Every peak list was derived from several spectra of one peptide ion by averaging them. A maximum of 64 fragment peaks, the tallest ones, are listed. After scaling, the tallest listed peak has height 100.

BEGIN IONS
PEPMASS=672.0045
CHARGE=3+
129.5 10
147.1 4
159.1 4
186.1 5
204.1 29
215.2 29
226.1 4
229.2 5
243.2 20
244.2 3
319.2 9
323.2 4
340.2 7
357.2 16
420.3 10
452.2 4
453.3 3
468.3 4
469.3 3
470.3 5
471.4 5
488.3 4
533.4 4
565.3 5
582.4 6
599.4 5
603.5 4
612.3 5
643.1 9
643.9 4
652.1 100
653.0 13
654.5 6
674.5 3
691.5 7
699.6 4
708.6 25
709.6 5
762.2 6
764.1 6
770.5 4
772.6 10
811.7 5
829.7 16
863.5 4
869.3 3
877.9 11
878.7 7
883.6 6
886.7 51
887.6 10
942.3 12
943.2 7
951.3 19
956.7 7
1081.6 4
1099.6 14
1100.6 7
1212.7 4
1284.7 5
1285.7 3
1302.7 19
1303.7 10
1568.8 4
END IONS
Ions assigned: 652.1: y12++, 886.7: y16++, 215.2: a2, 204.1: y2, 708.6: y13++, 243.2: b2, 1302.7: y12, 951.3: y17++, 357.2: b3, 829.7: y15++, 942.3: y17-H2O++ or y17-NH3++, 877.9: y16-NH3++ or y16-H2O++, 772.6: y14++, 1303.7: y12 isotope, 420.3: y4, 643.1: y12-H2O++, 319.2: y3, 691.5: y7, 340.2: b3-NH3, 582.4: b5-NH3, 599.4: b5, 1284.7: y12-H2O, 186.1: y2-H2O, 147.1: y1, 533.4: y5, 603.5: y11++, 863.5: y9, 159.1: W immonium
Top hit: LENNQIPWRGDSALTDGK (confident, 99%)
Chemical formula: C86H136N26O30
Monoisotopic mass: 2012.9916 Da
Matched intensity: 70%
Backbone bonds with an ion: 14 of 17

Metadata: This sample is of Zea mays origin. Fragmentation technique: HCD. Fragment tolerance: 0.5 m/z.